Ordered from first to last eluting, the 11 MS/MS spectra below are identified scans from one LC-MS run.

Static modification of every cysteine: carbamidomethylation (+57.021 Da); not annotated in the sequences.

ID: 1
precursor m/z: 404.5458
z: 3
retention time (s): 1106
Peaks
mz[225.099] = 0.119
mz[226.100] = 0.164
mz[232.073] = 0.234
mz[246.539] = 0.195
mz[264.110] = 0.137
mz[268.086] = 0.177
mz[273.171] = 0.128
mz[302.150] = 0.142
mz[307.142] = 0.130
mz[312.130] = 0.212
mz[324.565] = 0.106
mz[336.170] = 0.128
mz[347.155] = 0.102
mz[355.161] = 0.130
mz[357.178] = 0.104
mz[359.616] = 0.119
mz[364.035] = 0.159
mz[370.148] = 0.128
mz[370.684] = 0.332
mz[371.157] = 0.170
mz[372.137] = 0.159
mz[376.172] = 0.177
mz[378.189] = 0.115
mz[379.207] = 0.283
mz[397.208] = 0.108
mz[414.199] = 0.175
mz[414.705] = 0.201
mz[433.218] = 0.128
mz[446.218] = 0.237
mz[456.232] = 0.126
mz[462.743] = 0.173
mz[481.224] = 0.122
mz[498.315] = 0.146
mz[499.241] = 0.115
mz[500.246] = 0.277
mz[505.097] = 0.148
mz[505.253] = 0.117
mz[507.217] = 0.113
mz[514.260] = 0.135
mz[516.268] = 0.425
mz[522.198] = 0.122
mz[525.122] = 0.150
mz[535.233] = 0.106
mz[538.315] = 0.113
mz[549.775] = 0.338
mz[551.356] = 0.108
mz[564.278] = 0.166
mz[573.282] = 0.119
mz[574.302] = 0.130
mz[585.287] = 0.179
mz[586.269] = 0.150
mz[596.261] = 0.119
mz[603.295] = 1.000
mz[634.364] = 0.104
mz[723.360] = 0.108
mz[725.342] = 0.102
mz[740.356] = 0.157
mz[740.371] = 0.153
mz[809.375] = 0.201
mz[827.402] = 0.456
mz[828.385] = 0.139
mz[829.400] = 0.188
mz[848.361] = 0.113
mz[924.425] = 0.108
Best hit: IASISHSHFGR (prob. 99%)
Explained intensity: 39% | Backbone bonds with an ion: 7 of 10 | From protein: Peptidoglycan glycosyltransferase MrdB (rodA, A0A0H3C9W3) | Neutral mass: 1210.616 Da
Ion assignments: 379.207 -> y3, 516.268 -> y4, 603.295 -> y5, 302.150 -> y5++, 740.356 -> y6, 370.684 -> y6++, 827.402 -> y7, 414.199 -> y7++, 514.260 -> y9++, 549.775 -> y10++, 499.241 -> y4-NH3, 585.287 -> y5-H2O, 586.269 -> y5-NH3, 809.375 -> y7-H2O, 505.253 -> y9-H2O++, 312.130 -> internal-SHS

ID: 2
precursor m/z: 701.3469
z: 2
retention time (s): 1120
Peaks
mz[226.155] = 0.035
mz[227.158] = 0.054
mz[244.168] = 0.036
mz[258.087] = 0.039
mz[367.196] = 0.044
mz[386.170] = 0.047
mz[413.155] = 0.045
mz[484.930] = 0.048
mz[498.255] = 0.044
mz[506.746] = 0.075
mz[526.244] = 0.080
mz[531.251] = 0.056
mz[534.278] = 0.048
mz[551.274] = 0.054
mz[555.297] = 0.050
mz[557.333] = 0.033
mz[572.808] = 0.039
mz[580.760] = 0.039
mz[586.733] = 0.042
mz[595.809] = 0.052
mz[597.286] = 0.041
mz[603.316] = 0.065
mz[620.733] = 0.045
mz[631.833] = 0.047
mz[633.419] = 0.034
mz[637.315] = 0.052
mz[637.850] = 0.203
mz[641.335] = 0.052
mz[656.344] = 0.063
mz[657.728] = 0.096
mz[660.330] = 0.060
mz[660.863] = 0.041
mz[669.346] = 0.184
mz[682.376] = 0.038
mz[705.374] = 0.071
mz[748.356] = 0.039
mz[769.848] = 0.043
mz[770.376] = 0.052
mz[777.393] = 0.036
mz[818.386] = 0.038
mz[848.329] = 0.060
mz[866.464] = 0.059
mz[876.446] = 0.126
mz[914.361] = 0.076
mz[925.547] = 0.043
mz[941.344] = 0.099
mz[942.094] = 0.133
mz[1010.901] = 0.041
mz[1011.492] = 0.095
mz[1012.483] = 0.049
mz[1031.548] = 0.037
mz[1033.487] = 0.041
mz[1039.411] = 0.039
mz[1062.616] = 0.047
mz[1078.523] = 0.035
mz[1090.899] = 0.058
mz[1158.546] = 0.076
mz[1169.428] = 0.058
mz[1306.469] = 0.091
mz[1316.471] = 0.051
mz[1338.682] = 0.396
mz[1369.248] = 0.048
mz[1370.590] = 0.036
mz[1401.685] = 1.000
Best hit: GAM[+15.9949]HLKDELM[+15.9949]PK (prob. 90%)
Explained intensity: 37% | Backbone bonds with an ion: 6 of 11 | From protein: Argininosuccinate synthase (argG, B8GXL9) | Neutral mass: 1400.679 Da
Ion assignments: 244.168 -> y2, 748.356 -> y6, 876.446 -> y7, 637.315 -> y10++, 413.155 -> b4, 526.244 -> b5, 1011.492 -> b9, 1158.546 -> b10, 226.155 -> y2-H2O, 555.297 -> y9-NH3++, 258.087 -> b3-H2O, 669.346 -> prec-CH4SO++, 1401.685 -> prec

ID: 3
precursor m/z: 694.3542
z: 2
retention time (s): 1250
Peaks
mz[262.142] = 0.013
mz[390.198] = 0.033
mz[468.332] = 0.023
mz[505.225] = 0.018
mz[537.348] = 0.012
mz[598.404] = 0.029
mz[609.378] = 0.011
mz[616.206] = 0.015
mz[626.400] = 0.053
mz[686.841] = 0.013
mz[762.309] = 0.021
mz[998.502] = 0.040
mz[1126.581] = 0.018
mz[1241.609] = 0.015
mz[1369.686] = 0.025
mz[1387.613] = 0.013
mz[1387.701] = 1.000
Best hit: RVLVSAPCDGADK (prob. 99%)
Explained intensity: 95% | Backbone bonds with an ion: 6 of 12 | From protein: Glyceraldehyde 3-phosphate dehydrogenase (CCNA_03358, A0A0H3CEP3) | Neutral mass: 1386.694 Da
Ion assignments: 262.142 -> y2, 390.198 -> y4, 505.225 -> y5, 762.309 -> y7, 468.332 -> b4, 626.400 -> b6, 998.502 -> b9, 1126.581 -> b11, 1241.609 -> b12, 537.348 -> b5-H2O, 609.378 -> b6-NH3, 598.404 -> a6, 1387.701 -> prec

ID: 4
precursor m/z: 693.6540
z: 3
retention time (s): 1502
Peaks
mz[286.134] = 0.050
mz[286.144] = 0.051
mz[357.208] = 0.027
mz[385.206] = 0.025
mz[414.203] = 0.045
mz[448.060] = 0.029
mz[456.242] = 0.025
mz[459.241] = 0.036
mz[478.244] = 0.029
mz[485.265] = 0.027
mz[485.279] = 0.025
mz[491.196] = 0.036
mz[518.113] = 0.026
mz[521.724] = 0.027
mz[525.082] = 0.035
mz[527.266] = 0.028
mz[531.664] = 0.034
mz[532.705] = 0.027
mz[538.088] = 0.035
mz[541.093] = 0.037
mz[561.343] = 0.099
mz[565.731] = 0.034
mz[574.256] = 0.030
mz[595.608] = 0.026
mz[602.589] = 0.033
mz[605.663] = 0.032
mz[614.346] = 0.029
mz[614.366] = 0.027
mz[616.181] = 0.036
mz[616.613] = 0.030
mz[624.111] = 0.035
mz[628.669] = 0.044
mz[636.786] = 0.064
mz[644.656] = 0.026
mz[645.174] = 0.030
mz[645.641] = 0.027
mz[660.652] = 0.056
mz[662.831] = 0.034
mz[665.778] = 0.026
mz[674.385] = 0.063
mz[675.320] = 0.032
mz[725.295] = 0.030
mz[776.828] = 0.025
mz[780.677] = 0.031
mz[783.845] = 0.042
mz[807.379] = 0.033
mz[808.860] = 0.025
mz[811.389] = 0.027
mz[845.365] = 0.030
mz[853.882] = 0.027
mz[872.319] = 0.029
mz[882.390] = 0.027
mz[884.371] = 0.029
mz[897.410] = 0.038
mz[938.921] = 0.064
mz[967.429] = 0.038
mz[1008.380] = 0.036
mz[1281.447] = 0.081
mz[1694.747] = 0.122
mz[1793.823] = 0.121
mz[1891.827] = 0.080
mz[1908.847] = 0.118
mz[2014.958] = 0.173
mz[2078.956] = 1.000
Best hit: GIDVQSHCEHHM[+15.9949]APFLGK (prob. 90%)
Explained intensity: 47% | Backbone bonds with an ion: 6 of 17 | From protein: GTP cyclohydrolase 1 (folE, Q9AAY3) | Neutral mass: 2077.940 Da
Ion assignments: 561.343 -> y5, 527.266 -> y9++, 783.845 -> y13++, 1694.747 -> y14, 1793.823 -> y15, 897.410 -> y15++, 1908.847 -> y16, 286.144 -> b3, 385.206 -> b4, 1891.827 -> y16-NH3, 2078.956 -> prec

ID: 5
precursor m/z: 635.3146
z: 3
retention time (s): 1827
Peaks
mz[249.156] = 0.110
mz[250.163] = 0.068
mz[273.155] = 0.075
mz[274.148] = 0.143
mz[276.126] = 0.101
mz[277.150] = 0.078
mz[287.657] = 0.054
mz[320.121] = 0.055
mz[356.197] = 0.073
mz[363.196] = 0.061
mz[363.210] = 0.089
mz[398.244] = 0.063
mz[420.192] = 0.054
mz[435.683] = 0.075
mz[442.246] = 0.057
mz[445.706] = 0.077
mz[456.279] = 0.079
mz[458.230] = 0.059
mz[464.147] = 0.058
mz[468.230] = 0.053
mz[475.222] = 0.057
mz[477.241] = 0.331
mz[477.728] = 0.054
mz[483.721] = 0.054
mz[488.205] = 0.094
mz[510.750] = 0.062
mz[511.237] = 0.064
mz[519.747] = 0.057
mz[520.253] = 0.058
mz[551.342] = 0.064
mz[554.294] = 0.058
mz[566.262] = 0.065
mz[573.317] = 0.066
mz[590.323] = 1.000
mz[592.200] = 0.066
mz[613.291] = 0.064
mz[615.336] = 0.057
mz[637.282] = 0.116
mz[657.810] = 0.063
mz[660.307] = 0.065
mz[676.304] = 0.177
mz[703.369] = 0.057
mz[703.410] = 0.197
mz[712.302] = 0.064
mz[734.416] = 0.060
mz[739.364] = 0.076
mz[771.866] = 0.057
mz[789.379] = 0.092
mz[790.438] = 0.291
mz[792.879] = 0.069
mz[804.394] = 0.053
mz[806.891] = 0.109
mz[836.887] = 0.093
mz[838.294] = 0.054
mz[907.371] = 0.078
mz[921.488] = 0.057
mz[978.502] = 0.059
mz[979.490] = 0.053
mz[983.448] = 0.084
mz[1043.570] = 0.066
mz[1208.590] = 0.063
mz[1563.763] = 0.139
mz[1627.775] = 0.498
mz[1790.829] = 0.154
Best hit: IYSGKM[+15.9949]ETGMSLLNSTR (prob. 99%)
Explained intensity: 48% | Backbone bonds with an ion: 10 of 16 | From protein: Elongation factor G (fusA, B8H414) | Neutral mass: 1902.922 Da
Ion assignments: 363.196 -> y3, 477.241 -> y4, 590.323 -> y5, 703.410 -> y6, 790.438 -> y7, 921.488 -> y8, 978.502 -> y9, 1208.590 -> y11, 1627.775 -> y15, 1790.829 -> y16, 277.150 -> b2, 983.448 -> b9, 657.810 -> b12++, 483.721 -> b9-NH3++, 249.156 -> a2, 273.155 -> internal-SGK, 420.192 -> internal-SGKM[+15.9949]

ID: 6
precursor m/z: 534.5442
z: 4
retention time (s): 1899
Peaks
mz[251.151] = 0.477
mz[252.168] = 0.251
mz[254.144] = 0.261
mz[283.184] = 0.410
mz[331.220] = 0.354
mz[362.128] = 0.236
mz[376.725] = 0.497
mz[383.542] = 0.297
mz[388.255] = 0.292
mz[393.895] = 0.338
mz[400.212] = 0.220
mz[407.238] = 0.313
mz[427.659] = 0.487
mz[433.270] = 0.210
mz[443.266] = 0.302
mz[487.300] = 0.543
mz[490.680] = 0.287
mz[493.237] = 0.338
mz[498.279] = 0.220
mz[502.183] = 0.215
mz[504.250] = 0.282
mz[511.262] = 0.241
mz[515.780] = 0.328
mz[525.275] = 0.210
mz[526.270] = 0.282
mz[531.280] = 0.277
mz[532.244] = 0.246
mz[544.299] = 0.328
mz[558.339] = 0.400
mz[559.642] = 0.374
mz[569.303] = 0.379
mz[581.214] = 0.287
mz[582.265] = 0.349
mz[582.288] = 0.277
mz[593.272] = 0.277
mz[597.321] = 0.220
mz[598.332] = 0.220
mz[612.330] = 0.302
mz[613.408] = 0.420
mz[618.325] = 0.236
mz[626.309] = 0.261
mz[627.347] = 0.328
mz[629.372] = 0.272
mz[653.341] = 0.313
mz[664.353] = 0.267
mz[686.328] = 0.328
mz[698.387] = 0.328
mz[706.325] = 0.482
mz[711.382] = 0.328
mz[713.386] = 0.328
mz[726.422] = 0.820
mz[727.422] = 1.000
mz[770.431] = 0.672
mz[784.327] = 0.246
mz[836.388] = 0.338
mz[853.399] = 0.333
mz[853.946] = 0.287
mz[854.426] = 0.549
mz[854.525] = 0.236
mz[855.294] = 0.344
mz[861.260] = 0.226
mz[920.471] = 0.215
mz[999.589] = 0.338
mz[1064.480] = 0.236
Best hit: SGLTTHILDQASGKPAAGVGVR (prob. 90%)
Explained intensity: 16% | Backbone bonds with an ion: 7 of 21 | From protein: 5-hydroxyisourate hydrolase (CC_2620, Q9A545) | Neutral mass: 2134.148 Da
Ion assignments: 487.300 -> y5, 558.339 -> y6, 629.372 -> y7, 726.422 -> y8, 854.525 -> y9, 713.386 -> y15++, 569.303 -> b11++, 920.471 -> b9-H2O, 525.275 -> b10-NH3++

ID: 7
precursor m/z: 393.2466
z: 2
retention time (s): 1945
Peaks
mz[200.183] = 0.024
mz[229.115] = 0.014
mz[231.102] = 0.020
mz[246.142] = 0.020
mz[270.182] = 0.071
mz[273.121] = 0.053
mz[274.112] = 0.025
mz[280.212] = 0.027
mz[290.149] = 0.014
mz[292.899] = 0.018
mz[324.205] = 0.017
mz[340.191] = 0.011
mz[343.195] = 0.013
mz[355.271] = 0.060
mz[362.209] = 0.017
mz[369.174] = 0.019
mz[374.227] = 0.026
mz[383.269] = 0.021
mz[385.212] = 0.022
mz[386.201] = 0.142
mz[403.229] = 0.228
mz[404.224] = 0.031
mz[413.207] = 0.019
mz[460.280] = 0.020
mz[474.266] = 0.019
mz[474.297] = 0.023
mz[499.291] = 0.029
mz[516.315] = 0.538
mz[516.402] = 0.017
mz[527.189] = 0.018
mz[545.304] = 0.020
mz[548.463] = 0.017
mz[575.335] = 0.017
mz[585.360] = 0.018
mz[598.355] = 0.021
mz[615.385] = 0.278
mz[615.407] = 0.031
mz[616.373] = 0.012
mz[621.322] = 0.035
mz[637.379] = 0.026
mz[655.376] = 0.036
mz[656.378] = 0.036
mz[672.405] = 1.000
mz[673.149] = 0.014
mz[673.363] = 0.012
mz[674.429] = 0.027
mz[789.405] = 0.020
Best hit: LGVLLDR (prob. 99%)
Explained intensity: 78% | Backbone bonds with an ion: 5 of 6 | From protein: Oligoendopeptidase F (CCNA_03422, A0A0H3CEW3) | Neutral mass: 784.479 Da
Ion assignments: 290.149 -> y2, 403.229 -> y3, 516.315 -> y4, 615.385 -> y5, 672.405 -> y6, 270.182 -> b3, 383.269 -> b4, 273.121 -> y2-NH3, 386.201 -> y3-NH3, 499.291 -> y4-NH3, 598.355 -> y5-NH3, 655.376 -> y6-NH3, 355.271 -> a4

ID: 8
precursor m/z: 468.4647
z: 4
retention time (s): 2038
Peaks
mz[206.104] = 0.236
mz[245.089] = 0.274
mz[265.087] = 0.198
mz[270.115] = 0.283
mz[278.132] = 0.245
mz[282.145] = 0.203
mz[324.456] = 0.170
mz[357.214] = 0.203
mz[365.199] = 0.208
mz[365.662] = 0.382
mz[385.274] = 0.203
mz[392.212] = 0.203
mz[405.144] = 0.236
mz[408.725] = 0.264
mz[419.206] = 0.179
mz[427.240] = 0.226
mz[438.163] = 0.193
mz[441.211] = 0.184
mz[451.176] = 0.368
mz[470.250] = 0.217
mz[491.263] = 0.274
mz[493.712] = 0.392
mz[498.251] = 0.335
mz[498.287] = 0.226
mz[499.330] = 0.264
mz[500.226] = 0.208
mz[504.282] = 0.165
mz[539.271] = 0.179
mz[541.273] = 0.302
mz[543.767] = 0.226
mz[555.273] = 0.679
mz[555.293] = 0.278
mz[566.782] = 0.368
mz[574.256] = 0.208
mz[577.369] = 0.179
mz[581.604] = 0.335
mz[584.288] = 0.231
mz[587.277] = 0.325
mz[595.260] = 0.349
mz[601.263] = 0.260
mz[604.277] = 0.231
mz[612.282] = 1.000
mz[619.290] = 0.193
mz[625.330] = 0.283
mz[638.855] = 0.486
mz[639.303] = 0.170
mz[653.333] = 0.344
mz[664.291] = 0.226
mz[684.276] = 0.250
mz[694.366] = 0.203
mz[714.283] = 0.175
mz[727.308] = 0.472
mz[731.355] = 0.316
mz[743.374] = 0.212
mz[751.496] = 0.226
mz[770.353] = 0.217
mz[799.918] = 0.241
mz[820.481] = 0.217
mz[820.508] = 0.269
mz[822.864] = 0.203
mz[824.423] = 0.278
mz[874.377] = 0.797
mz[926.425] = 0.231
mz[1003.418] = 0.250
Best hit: AGVDAFHGLEFDGGAHDR (prob. 90%)
Explained intensity: 27% | Backbone bonds with an ion: 8 of 17 | From protein: DUF2336 domain-containing protein (CCNA_02408, A0A0H3CC06) | Neutral mass: 1869.830 Da
Ion assignments: 498.251 -> y4, 555.273 -> y5, 278.132 -> y5++, 612.282 -> y6, 727.308 -> y7, 874.377 -> y8, 1003.418 -> y9, 587.277 -> y11++, 581.604 -> y16+++, 595.260 -> y6-NH3

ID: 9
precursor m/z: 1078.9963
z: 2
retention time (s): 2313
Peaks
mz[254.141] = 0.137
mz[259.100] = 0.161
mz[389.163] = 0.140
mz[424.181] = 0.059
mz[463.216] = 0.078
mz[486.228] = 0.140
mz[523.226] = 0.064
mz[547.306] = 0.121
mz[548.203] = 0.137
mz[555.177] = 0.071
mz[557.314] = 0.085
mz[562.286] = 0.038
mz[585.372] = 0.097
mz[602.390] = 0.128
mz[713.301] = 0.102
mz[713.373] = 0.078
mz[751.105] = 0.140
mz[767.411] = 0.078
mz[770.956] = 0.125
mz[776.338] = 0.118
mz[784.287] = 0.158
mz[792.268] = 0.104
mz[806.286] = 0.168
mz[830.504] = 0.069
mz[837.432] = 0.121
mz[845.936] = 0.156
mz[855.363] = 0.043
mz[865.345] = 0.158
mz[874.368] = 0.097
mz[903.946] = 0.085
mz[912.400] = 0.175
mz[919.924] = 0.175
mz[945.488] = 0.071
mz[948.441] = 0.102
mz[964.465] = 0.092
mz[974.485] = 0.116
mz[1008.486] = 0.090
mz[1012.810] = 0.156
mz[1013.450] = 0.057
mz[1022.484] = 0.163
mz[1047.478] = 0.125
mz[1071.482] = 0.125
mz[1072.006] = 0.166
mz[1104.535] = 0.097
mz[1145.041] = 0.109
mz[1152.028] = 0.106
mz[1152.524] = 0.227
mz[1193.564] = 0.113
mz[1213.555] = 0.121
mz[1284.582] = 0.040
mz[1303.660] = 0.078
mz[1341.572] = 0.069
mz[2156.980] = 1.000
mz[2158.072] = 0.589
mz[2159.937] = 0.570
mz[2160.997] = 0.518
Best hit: WAEVVQCATVTGAADYEMR (prob. 90%)
Explained intensity: 21% | Backbone bonds with an ion: 8 of 18 | From protein: Lrp-family transcriptional regulator (CCNA_03281, A0A0H3CCW8) | Neutral mass: 2155.978 Da
Ion assignments: 713.301 -> y5, 855.363 -> y7, 912.400 -> y8, 1013.450 -> y9, 1213.555 -> y11, 1284.582 -> y12, 486.228 -> b4, 713.373 -> b6, 2156.980 -> prec

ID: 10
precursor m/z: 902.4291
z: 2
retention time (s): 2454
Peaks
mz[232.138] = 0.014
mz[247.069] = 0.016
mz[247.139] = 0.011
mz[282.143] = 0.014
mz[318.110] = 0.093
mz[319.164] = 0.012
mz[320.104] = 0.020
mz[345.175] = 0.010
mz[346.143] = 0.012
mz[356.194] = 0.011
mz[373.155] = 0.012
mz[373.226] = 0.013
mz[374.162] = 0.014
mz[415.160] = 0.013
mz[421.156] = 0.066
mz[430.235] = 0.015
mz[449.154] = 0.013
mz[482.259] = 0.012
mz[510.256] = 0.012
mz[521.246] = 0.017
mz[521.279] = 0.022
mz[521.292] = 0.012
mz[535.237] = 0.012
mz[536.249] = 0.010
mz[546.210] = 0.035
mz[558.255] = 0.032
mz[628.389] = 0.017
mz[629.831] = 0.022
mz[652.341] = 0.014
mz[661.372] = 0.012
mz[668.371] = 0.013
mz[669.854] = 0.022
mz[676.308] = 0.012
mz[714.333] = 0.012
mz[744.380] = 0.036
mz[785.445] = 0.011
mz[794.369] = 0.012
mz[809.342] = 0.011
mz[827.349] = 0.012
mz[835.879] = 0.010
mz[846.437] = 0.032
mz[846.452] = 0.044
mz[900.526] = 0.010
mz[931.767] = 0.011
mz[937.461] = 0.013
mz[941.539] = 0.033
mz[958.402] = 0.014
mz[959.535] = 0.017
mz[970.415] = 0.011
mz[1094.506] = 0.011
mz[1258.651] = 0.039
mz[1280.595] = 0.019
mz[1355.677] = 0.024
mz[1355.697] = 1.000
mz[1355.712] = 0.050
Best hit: MDAMPPSDLPEVAFAGR (prob. 90%)
Explained intensity: 69% | Backbone bonds with an ion: 7 of 16 | From protein: Probable GTP-binding protein EngB (engB, B8H1E7) | Neutral mass: 1802.844 Da
Ion assignments: 232.138 -> y2, 521.279 -> y5, 846.452 -> y8, 959.535 -> y9, 1258.651 -> y12, 629.831 -> y12++, 1355.697 -> y13, 318.110 -> b3, 449.154 -> b4, 546.210 -> b5, 958.402 -> b9, 941.539 -> y9-H2O, 421.156 -> a4, 510.256 -> internal-PPSDL

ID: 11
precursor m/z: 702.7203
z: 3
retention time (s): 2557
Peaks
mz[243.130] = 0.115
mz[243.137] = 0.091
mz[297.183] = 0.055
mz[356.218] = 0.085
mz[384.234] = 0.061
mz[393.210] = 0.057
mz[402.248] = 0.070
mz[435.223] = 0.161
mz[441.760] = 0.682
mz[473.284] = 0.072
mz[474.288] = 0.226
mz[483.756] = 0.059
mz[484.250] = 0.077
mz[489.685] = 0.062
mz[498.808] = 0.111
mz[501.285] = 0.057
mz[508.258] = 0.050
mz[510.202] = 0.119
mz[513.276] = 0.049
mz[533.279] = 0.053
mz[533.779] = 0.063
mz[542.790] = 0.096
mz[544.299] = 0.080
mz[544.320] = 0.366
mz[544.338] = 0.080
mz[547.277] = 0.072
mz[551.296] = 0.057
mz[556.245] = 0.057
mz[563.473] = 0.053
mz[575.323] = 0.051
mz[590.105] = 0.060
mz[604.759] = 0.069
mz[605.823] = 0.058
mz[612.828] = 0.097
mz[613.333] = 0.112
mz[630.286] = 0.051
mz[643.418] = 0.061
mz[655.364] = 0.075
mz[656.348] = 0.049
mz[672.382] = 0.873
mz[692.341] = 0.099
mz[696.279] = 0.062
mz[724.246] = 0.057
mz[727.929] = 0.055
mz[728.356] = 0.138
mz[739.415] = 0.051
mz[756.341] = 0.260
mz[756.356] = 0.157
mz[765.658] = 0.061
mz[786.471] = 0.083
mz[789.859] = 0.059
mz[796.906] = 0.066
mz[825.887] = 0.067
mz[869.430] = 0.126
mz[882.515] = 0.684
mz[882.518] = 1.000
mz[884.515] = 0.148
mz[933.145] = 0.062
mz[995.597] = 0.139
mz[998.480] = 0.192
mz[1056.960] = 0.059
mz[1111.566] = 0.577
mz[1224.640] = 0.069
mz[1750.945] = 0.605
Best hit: ELIPQHM[+15.9949]FVIPIQAAIGGR (prob. 90%)
Explained intensity: 51% | Backbone bonds with an ion: 8 of 18 | From protein: Elongation factor 4 (lepA, B8H2Z7) | Neutral mass: 2105.139 Da
Ion assignments: 402.248 -> y4, 473.284 -> y5, 544.320 -> y6, 672.382 -> y7, 882.515 -> y9, 441.760 -> y9++, 995.597 -> y10, 1750.945 -> y16, 243.137 -> b2, 356.218 -> b3, 1111.566 -> b9, 1224.640 -> b10, 612.828 -> b10++, 384.234 -> y4-H2O, 655.364 -> y7-NH3, 547.277 -> b9-H2O++, 756.356 -> internal-PQHM[+15.9949]FV, 613.333 -> b10++ M+1

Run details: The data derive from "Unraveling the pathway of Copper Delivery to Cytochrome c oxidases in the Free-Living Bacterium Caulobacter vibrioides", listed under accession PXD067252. Sample from Caulobacter vibrioides NA1000. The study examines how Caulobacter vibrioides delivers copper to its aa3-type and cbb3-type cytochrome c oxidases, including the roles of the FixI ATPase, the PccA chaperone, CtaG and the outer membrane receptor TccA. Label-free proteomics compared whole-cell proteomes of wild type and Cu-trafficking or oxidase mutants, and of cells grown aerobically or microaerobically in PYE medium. Washed cell pellets lysed by pressure disruption with 0.01% SDS; FASP with DTT/iodoacetamide and overnight trypsin digestion; nanoElute C18 25 cm nano-LC coupled to timsTOF Pro, DDA-PASEF, Mascot search. Digestion protease: trypsin. Instrument | timsTOF Pro.